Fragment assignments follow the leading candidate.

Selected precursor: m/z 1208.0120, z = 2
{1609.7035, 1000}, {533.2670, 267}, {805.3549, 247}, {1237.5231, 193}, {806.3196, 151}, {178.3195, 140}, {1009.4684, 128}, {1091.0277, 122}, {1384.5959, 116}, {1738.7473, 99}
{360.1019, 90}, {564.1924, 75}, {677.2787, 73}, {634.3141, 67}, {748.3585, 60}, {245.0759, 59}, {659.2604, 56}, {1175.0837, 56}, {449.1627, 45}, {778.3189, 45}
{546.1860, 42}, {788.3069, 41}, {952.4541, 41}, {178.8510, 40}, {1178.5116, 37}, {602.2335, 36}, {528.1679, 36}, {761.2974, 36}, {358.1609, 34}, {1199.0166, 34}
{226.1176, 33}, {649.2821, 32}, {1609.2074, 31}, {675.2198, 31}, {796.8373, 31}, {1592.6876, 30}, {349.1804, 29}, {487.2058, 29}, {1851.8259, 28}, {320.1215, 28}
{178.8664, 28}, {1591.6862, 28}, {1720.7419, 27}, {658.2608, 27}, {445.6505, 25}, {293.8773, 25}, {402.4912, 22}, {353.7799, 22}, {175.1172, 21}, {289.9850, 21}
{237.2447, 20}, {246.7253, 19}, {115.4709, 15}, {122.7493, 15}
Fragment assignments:
175.1172: y1
349.1804: y3
533.2670: y5
634.3141: y6
748.3585: y7
952.4541: y9
1009.4684: y10
1237.5231: y11
1384.5959: y12
1609.7035: y14
805.3549: y14++
1738.7473: y15
1851.8259: y16
320.1215: b3
449.1627: b4
564.1924: b5
677.2787: b6
806.3196: b7
1178.5116: b10
1591.6862: y14-H2O
1592.6876: y14-NH3
796.8373: y14-NH3++
1720.7419: y15-H2O
546.1860: b5-H2O
659.2604: b6-H2O
788.3069: b7-H2O
649.2821: a6
778.3189: a7
1199.0166: p-H2O++
226.1176: internal-PQ
245.0759: internal-DE
358.1609: internal-EDL
360.1019: internal-DED
487.2058: internal-EDLE
658.2608: internal-PQFC(+125.05)G
Suggested sequence: GFDEDLEPQFC(+125.05)GGFNTPSSSR
Certainty: confident
Modified residues: N-ethylmaleimide on C11; Precursor mass error: -1.1 ppm; Bonds covered: 14 of 20; Order not fixed by the main ion series: G1-D3, P8-Q9, G13-F14, P17-S18

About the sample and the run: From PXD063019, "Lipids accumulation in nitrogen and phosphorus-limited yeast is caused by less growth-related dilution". Species listed for the study: Yarrowia lipolytica and Rhodotorula toruloides. The digestion used trypsin. Spectra were acquired by HCD fragmentation.